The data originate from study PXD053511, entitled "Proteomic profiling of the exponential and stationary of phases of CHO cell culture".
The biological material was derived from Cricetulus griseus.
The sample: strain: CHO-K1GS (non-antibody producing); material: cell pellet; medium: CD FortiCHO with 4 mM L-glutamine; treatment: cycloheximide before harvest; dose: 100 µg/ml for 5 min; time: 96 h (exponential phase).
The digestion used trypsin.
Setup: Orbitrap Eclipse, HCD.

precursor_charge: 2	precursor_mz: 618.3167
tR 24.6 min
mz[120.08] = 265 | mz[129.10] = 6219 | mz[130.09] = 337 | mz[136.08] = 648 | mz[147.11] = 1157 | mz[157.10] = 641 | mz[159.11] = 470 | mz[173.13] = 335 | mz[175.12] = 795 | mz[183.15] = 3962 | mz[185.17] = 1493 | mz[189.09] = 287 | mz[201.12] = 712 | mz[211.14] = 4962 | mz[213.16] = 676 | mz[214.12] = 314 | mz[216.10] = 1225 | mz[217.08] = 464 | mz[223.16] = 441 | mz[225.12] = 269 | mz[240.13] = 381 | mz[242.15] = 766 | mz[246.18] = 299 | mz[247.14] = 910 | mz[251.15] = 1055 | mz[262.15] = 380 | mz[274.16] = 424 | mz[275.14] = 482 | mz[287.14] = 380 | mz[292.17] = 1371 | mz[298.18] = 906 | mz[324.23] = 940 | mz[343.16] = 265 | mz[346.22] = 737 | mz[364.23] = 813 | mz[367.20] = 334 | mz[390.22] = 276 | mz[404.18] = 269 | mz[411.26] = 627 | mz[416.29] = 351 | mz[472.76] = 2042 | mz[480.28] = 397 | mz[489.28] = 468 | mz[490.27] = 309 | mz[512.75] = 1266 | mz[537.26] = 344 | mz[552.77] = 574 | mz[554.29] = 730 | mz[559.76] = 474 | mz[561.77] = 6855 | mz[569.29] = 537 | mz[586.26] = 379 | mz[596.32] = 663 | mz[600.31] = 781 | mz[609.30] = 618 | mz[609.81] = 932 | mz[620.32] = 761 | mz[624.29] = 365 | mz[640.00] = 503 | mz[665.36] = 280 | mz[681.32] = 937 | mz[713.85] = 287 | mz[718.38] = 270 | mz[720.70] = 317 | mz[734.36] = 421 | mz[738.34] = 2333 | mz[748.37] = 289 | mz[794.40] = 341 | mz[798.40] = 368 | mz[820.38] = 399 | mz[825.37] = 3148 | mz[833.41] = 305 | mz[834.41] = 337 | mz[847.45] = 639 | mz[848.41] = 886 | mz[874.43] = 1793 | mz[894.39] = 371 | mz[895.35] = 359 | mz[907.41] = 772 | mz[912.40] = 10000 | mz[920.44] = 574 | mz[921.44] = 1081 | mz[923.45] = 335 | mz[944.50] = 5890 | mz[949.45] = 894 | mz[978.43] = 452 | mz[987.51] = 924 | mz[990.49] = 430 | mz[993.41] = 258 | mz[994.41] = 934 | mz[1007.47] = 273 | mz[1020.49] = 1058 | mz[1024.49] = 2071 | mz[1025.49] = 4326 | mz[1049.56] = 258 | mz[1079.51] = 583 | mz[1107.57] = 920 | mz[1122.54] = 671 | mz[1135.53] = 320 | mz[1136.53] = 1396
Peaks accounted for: 912.40 y10, 561.77 y12++, 211.14 b2, 1025.49 y11, 183.15 a2, 825.37 y9, 738.34 y8, 324.23 b3, 681.32 y7, 298.18 int PIS, 175.12 y1, 201.12 int IS, 1122.54 y12, 411.26 b4, 609.30 parent-H2O++, 552.77 y12-H2O++, 480.28 b5-H2O, 262.15 y2, 894.39 y10-H2O, 624.29 y6, 537.26 y5, 173.13 int IS-CO, 189.09 int ST, 1007.47 y11-H2O, 404.18 y9-H2O++
Best match: LPISSGGSTSSSR, probability 99%
PTMs: none
Calculated mass: 1234.6153 Da
Mass error: +2.8 ppm
Bonds covered: 10 of 12
Source protein: Adhesion G-protein coupled receptor G1 (Adgrg1, A0A9J7FJA0)
Measured neutral mass: 1234.619 Da
Probable co-eluting peptide: KYPSNTEGLVK/2 at m/z 618.34, with 147.11 y1, 246.18 y2, 292.17 b2, 416.29 y4, 820.38 b7, 847.45 y8, 944.50 y9, 990.49 b9, 1107.57 y10